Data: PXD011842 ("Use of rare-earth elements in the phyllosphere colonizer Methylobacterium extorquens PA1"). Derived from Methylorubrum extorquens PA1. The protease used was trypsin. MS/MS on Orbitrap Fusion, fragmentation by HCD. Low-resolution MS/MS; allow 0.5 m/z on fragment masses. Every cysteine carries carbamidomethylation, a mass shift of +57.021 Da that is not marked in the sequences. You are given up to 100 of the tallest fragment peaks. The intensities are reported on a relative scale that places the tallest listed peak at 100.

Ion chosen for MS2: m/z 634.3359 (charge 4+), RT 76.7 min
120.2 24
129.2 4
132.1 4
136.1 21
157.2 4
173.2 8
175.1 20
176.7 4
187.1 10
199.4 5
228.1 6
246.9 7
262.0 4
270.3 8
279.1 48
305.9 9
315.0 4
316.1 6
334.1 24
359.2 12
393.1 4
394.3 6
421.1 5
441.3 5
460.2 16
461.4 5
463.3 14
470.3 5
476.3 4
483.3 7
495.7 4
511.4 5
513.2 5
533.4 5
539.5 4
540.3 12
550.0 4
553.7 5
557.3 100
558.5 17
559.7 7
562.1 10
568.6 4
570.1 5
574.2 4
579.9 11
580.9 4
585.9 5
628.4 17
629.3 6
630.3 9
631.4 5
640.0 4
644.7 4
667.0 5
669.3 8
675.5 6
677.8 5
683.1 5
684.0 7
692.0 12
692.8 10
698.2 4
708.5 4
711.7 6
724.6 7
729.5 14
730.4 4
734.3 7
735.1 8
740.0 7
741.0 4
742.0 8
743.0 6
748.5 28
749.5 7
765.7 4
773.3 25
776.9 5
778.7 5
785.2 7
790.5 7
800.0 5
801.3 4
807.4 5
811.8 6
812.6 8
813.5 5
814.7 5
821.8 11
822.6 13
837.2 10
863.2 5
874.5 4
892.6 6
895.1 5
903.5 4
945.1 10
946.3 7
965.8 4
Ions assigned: 175.1 -> y1 +R; 359.2 -> y3 +AI; 460.2 -> y4 +T; 557.3 -> y5 +P; 279.1 -> y5^2+; 628.4 -> y6 +A; 729.5 -> y7 +T; 892.6 -> y8 +Y; 334.1 -> b2 +FW; 463.3 -> b3 +E; 562.1 -> b4 +V; 692.0 -> b11^2+; 748.5 -> b12^2+ +I; 821.8 -> b13^2+ +F; 903.5 -> b14^2+ +Y; 540.3 -> y5-NH3; 874.5 -> y8-H2O; 316.1 -> b2-H2O; 945.1 -> b15-H2O^2+; 270.3 -> y2-H2O or y5-H2O^2+; 120.2 -> imm(F); 136.1 -> imm(Y); 461.4 -> y4 isotope; 558.5 -> y5 isotope; 629.3 -> y6 isotope; 730.4 -> y7 isotope
Peptide call: FWEVIDKHNVNIFYTAPTAIR - near certain, 99%
Elemental formula: C120H176N30O31
Monoisotopic mass: 2533.3118 Da
Precursor mass error: +1.1 ppm
Explained intensity: 51%
Bonds covered: 12 of 20
Protein match: Acetyl-coenzyme A synthetase (acsA, A9W5V0)
Position in protein: 341-361